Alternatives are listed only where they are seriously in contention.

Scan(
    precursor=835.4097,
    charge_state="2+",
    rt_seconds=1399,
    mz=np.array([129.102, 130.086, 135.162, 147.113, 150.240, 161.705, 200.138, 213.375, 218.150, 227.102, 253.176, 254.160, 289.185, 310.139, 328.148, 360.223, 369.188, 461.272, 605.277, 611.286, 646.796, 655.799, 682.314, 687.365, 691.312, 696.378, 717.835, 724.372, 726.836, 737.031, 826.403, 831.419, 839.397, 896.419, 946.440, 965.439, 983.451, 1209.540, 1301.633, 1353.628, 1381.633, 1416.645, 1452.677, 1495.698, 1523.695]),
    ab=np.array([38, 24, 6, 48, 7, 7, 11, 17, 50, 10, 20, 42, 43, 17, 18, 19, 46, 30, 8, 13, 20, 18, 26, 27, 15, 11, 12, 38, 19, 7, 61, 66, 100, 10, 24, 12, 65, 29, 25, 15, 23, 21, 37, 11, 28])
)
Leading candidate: RPDAGNIN(deam)GSPETAAAK, 0.99
Monoisotopic mass: 1668.8067 Da | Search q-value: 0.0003 | Neutral mass: 1668.805 Da | Stretches of unproven order: R1-P2, A4-N6, P11-E12
Peak identities:
147.11: y1
218.15: y2
289.19: y3
360.22: y4
461.27: y5
687.37: y7
831.42: y9
946.44: y10
1301.63: y14
1416.65: y15
254.16: b2
369.19: b3
611.29: b6
724.37: b7
839.40: b8
896.42: b9
983.45: b10
1209.54: b12
605.28: b12²⁺
655.80: b13²⁺
1381.63: b14
691.31: b14²⁺
1452.68: b15
726.84: b15²⁺
1523.70: b16
129.10: y1-H2O
130.09: y1-NH3
200.14: y2-H2O
1495.70: y16-H2O
965.44: b10-H2O
646.80: b13-H2O²⁺
682.31: b14-H2O²⁺
717.84: b15-H2O²⁺
696.38: a7
1353.63: a14
826.40: parent-H2O²⁺
227.10: internal-PE
310.14: internal-PET-H2O
328.15: internal-PET

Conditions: Taxon: Maribacter sp. MAR_2009_72. Conditions of this sample: strain: MAR_2009_72 (DSM 29384); material: cells; medium: HaHa_100V with 0.3 g/L casamino acids; treatment: galactose; dose: 2 g/L; time: harvest at OD600 0.25. Proteins were digested with trypsin. Instrument used: Q Exactive HF. Fragmentation used: HCD.